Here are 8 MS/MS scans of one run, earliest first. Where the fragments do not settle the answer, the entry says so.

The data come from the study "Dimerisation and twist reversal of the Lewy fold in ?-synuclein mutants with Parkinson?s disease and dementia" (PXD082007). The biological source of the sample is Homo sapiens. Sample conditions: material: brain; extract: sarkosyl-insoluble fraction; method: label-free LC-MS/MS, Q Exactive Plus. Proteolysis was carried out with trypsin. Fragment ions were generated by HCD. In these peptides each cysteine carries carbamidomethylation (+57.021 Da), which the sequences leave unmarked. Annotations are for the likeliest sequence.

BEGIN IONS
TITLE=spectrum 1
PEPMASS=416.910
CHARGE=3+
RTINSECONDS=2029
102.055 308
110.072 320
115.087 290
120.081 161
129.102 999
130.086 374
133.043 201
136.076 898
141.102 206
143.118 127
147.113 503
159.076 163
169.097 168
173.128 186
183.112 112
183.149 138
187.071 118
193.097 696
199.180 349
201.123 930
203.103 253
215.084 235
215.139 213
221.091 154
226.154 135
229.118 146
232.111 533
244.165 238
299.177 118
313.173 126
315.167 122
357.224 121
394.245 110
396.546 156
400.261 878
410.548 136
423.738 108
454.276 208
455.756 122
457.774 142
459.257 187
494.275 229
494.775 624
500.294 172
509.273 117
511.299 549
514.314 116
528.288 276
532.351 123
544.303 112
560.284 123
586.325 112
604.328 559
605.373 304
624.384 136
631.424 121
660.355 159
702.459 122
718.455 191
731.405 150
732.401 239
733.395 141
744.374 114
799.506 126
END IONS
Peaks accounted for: y1 +K (147.113) | y4 +TRK (532.351) | y5 +V (631.424) | y6 +A (702.459) | y7 +P (799.506) | y7²⁺ (400.261) | y8²⁺ +D (457.774) | y9²⁺ +L (514.314) | b2 +GY (221.091) | y1-H2O (129.102) | y1-NH3 (130.086) | a2 (193.097) | internal VTR (357.224) | imm Y (136.076)
Top hit: GYLDPAVTRKK with an M+1 precursor
Certainty: very high, 99%
Close rivals: none in contention
PTMs: none; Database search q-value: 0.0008; Source protein: Formin-like protein 2 (FMNL2, Q96PY5); Species: Homo sapiens; Stretches of unproven order: G1-Y2, T8-K10

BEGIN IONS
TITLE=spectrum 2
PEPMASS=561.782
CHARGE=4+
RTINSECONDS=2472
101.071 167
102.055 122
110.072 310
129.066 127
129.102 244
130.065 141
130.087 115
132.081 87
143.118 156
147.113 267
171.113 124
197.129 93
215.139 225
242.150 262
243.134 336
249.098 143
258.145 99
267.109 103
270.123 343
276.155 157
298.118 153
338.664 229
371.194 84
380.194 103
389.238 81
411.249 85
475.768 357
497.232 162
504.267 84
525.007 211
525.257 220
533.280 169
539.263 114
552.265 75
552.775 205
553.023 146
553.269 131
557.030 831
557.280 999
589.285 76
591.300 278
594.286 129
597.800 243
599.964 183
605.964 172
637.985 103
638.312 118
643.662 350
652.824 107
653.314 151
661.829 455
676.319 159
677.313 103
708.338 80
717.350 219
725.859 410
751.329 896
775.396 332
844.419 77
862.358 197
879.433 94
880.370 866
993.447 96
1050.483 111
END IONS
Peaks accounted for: y1 +K (147.113) | y6²⁺ (411.249) | y7²⁺ +E (475.768) | y8²⁺ +D (533.280) | y9²⁺ +E (597.800) | y10²⁺ +Q (661.829) | y11²⁺ +Q (725.859) | y12²⁺ +V (775.396) | y14³⁺ +EH (605.964) | y15³⁺ +L (643.662) | b4 (557.280) | b8²⁺ (525.257) | y1-H2O (129.102) | y1-NH3 (130.087) | y9-NH3²⁺ (589.285) | y10-H2O²⁺ (652.824) | y10-NH3²⁺ (653.314) | y11-NH3²⁺ (717.350) | b2-NH3 (298.118) | b4-H2O (539.263) | b5-H2O (676.319) | b5-NH3 (677.313) | b5-H2O²⁺ (338.664) | a1 (101.071) | precursor-H2O⁴⁺ (557.030) | internal LE-CO (215.139) | internal LE (243.134) | internal EH-H2O (249.098) | internal EH (267.109) | internal LEH (380.194) | imm E (102.055) | imm H (110.072)
Top hit: QWLEHVQQEDEHQRPRK with an M+1 precursor
Certainty: very high, 99%
Close rivals: none in contention
PTMs: none; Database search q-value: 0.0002; Source protein: Intersectin-1 (ITSN1, Q15811); Species: Homo sapiens; Stretches of unproven order: Q1-W2, H12-R16

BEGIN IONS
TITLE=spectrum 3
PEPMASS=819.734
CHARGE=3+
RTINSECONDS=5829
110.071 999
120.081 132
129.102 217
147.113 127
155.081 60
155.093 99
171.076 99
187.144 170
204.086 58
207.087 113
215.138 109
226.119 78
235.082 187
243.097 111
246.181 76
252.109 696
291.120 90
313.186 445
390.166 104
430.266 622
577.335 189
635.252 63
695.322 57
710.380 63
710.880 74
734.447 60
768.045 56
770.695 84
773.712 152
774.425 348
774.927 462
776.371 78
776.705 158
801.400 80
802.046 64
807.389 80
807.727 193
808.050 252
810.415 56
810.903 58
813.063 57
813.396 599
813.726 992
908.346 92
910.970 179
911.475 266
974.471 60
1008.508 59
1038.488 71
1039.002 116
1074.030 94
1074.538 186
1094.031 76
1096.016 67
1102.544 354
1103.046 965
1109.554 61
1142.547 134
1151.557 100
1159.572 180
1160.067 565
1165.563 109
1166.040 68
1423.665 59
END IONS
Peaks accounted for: y1 +K (147.113) | y6 (695.322) | y14²⁺ (774.425) | y17²⁺ +ASD (910.970) | y20²⁺ +PND (1074.030) | y21²⁺ +G (1102.544) | y22²⁺ +N (1159.572) | b2 +HN (252.109) | b6 (635.252) | b9 +ASD (908.346) | y1-H2O (129.102) | y21-NH3²⁺ (1094.031) | b2-NH3 (235.082) | b3-H2O (291.120) | precursor-H2O³⁺ (813.063) | precursor-NH3³⁺ (813.396) | imm H (110.071) | imm F (120.081) | y14²⁺ isotope (774.927) | precursor-NH3³⁺ isotope (813.726) | y17²⁺ isotope (911.475) | y20²⁺ isotope (1074.538) | y21²⁺ isotope (1103.046) | y22²⁺ isotope (1160.067)
Top hit: HNGPNDASDGTVRLRGLPFGCSK with an M+2 precursor
Certainty: high, 90%
Close rivals: none in contention
PTMs: only the fixed ones; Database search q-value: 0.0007; Source protein: Heterogeneous nuclear ribonucleoprotein H3 (HNRNPH3, P31942); Species: Homo sapiens; Stretches of unproven order: P4-D6, A7-D9, G10-L17, P18-S22

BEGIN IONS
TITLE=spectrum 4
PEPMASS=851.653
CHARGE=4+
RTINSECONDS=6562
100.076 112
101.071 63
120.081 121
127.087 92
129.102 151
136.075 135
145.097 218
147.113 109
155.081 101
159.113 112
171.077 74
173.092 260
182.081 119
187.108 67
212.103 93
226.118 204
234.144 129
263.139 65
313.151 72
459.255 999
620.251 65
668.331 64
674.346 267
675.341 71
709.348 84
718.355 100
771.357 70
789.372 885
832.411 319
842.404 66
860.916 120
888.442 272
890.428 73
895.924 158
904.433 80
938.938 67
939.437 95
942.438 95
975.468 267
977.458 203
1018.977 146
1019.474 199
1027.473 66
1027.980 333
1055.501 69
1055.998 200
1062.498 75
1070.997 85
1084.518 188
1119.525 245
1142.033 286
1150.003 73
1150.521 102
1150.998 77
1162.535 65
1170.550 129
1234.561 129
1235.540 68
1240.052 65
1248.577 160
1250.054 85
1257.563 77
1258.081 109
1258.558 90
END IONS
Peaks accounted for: y1 +K (147.113) | y2 +S (234.144) | y4 +PQ (459.255) | y6 +SQ (674.346) | y7 +D (789.372) | y8 +V (888.442) | y9 +S (975.468) | y10 +S (1062.498) | y11 +G (1119.525) | y12 +N[Deamidated] (1234.561) | b2 +AT (173.092) | b7 (620.251) | b17²⁺ (895.924) | b18²⁺ +Y (977.458) | b19²⁺ +T (1027.980) | b20²⁺ +L (1084.518) | b21²⁺ +N[Deamidated] (1142.033) | b22²⁺ +G (1170.550) | b24²⁺ +SS (1257.563) | y1-H2O (129.102) | y7-H2O (771.357) | b2-H2O (155.081) | b3-H2O (212.103) | b19-H2O²⁺ (1018.977) | b19-NH3²⁺ (1019.474) | b24-H2O²⁺ (1248.577) | a2 (145.097) | internal SV-CO (159.113) | internal SV (187.108) | internal QP (226.118) | internal SQP (313.151) | imm Q (101.071) | imm F (120.081) | imm Y (136.075)
Top hit: ATGSTSDPGNRNRSELFYTLN[Deamidated]GSSVDSQPQSK with an M+2 precursor
Certainty: high, 90%
Close rivals: none in contention
PTMs: deamidation on N21; Source protein: Ubiquitin carboxyl-terminal hydrolase CYLD (CYLD, Q9NQC7); Species: Homo sapiens; Stretches of unproven order: A1-T2, G3-D7, P8-F17, S27-Q28, P29-Q30

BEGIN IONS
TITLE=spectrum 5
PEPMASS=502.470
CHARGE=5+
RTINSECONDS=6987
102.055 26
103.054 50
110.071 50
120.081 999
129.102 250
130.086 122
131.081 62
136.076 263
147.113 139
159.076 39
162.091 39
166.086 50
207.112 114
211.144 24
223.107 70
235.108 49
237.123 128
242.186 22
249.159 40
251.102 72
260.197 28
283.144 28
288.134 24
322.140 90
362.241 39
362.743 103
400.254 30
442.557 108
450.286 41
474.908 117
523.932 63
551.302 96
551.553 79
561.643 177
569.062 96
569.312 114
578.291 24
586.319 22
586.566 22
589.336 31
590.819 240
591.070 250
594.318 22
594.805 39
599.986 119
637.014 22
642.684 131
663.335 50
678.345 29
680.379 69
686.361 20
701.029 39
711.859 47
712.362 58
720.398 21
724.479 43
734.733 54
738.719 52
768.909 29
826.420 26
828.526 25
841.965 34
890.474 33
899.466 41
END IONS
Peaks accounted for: y1 +K (147.113) | y2 +L (260.197) | y7 (828.526) | y8²⁺ +A (450.286) | y13²⁺ (720.398) | y15²⁺ +SR (841.965) | y15³⁺ (561.643) | y16²⁺ +N[Deamidated] (899.466) | y16³⁺ (599.986) | y17³⁺ +K (642.684) | y18³⁺ +I (680.379) | y19³⁺ +Y (734.733) | b2 +FS (235.108) | b19³⁺ (712.362) | y1-H2O (129.102) | y1-NH3 (130.086) | y2-H2O (242.186) | y16-H2O²⁺ (890.474) | b3-H2O (288.134) | a2 (207.112) | internal SA-CO (131.081) | internal SA (159.076) | internal SAY (322.140) | imm E (102.055) | imm F (120.081) | imm Y (136.076)
Top hit: FSAYIKN[Deamidated]SRPEANEALERGLLK with an M+1 precursor
Certainty: moderate, 80%
Close rivals: none in contention

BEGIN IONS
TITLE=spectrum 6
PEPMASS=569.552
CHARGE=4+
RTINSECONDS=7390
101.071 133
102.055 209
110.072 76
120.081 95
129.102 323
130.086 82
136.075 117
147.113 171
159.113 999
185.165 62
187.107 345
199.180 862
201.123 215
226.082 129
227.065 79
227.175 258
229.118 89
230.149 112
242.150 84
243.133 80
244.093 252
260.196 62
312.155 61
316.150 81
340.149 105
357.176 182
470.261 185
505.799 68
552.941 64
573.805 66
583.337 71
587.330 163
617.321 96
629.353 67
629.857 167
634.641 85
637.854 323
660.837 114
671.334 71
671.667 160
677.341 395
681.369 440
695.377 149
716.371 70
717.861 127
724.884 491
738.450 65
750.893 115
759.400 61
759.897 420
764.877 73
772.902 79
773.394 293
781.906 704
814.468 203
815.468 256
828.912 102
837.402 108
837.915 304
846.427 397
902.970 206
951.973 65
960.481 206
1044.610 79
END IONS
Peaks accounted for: y1 +K (147.113) | y8²⁺ (505.799) | y9²⁺ +Y (587.330) | y10²⁺ +T (637.854) | y11²⁺ +S (681.369) | y12²⁺ +S (724.884) | y13²⁺ +N (781.906) | y14²⁺ +E (846.427) | y15²⁺ +L (902.970) | y16²⁺ +D (960.481) | b2 +II (227.175) | b4 +QD (470.261) | y1-H2O (129.102) | y1-NH3 (130.086) | y12-NH3²⁺ (716.371) | y13-H2O²⁺ (772.902) | y13-NH3²⁺ (773.394) | y14-NH3²⁺ (837.915) | y16-NH3²⁺ (951.973) | a2 (199.180) | internal DL-CO (201.123) | internal DL (229.118) | internal IQ (242.150) | internal LE (243.133) | internal QD (244.093) | internal IQD (357.176) | imm Q (101.071) | imm E (102.055) | imm F (120.081) | imm Y (136.075)
Top hit: IIQDLENSSTYAFRVRAYK with an M+1 precursor
Certainty: very high, 99%
Close rivals: none in contention
PTMs: none; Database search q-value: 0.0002; Source protein: E3 ubiquitin-protein ligase TRIM36 (TRIM36, Q9NQ86); Species: Homo sapiens; Stretches of unproven order: A12-Y18

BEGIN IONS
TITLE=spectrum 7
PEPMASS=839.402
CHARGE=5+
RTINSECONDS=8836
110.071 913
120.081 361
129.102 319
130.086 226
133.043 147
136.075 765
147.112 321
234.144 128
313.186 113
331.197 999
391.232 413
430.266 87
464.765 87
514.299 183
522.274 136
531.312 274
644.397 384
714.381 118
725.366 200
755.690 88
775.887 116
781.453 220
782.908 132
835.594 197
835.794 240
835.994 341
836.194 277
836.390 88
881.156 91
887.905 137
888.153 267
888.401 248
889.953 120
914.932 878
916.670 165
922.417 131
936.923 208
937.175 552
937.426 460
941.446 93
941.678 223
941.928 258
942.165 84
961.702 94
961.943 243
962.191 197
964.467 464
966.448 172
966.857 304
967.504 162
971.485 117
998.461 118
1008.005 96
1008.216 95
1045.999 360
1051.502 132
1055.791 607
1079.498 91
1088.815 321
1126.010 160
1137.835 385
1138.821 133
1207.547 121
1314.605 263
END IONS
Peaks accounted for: y1 +K (147.112) | y2 +S (234.144) | y3 +P (331.197) | y4 +V (430.266) | y5 +T (531.312) | y6 +L (644.397) | y7 +H (781.453) | y7²⁺ (391.232) | y8²⁺ +F (464.765) | y9²⁺ +V (514.299) | y13²⁺ (714.381) | y14²⁺ +H (782.908) | y14³⁺ (522.274) | y16²⁺ +VD (889.953) | y17²⁺ +Y (971.485) | y18²⁺ +C (1051.502) | y19³⁺ +Y (755.690) | b13²⁺ (725.366) | b14²⁺ +T (775.887) | b16²⁺ +YD (914.932) | b17²⁺ +V (964.467) | b18²⁺ +Y (1045.999) | b19²⁺ +C (1126.010) | b20²⁺ +Y (1207.547) | b22²⁺ +VD (1314.605) | b23³⁺ +H (922.417) | b25³⁺ +LD (998.461) | b28³⁺ +GDV (1088.815) | y1-H2O (129.102) | y1-NH3 (130.086) | y3-H2O (313.186) | precursor-H2O⁵⁺ (835.594) | precursor-NH3⁵⁺ (835.794) | imm H (110.071) | imm F (120.081) | imm C(cam) (133.043) | imm Y (136.075) | precursor-NH3⁵⁺ isotope (835.994) | precursor-NH3⁵⁺ 2nd isotope (836.194) | precursor-NH3⁵⁺ 3rd isotope (836.390)
Top hit: AGVRTYGFRSPQETYDVYCYVDHLDGDVFHLTVPSK with an M+1 precursor
Certainty: very high, 99%
Close rivals: none in contention
PTMs: only the fixed ones; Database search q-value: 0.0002; Source protein: Versican core protein (VCAN, P13611); Species: Homo sapiens; Stretches of unproven order: A1-E13, Y15-D16, V21-D22, L24-D25, G26-D27

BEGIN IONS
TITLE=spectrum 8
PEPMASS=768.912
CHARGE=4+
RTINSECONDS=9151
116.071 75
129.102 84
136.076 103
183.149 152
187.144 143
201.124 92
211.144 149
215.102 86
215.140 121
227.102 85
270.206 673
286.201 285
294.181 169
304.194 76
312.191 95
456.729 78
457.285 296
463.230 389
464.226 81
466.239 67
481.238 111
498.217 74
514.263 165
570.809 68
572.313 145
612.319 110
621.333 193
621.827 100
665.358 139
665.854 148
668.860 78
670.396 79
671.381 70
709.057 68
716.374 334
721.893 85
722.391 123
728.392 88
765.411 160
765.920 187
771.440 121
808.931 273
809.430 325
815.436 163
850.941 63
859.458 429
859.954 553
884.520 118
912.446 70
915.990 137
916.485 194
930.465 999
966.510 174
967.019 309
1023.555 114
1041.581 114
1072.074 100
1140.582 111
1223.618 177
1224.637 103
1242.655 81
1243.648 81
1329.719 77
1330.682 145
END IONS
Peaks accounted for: y4 (457.285) | y5 +N[Deamidated] (572.313) | y6 +V (671.381) | y12 (1243.648) | y13 +S (1330.682) | y13²⁺ (665.854) | y14²⁺ +L (722.391) | y15²⁺ +S (765.920) | y16²⁺ +S (809.430) | y17²⁺ +T (859.954) | y18²⁺ +I (916.485) | y19²⁺ +T (967.019) | y20²⁺ +L (1023.555) | y21²⁺ +P (1072.074) | b6 (716.374) | b7 +V (815.436) | b8 +D (930.465) | b9²⁺ +P (514.263) | b10²⁺ +L (570.809) | b11²⁺ +T (621.333) | b13²⁺ +IT (728.392) | y1-H2O (129.102) | y17-H2O²⁺ (850.941) | b8-H2O (912.446) | b8-H2O²⁺ (456.729) | b11-H2O (1223.618) | b11-NH3 (1224.637) | b11-H2O²⁺ (612.319) | b12-H2O²⁺ (668.860) | b24-NH3²⁺ (1242.655) | internal IP-CO (183.149) | internal LT-CO (187.144) | internal SL (201.124) | internal IP (211.144) | internal DV (215.102) | internal LT (215.140) | internal PLT-H2O (294.181) | internal PLT (312.191) | internal PADVD (498.217) | imm Y (136.076)
Top hit: YRIPADVDPLTITSSLSSDGVLTVN[Deamidated]GPRK
Certainty: moderate, 70%
Close rivals: none in contention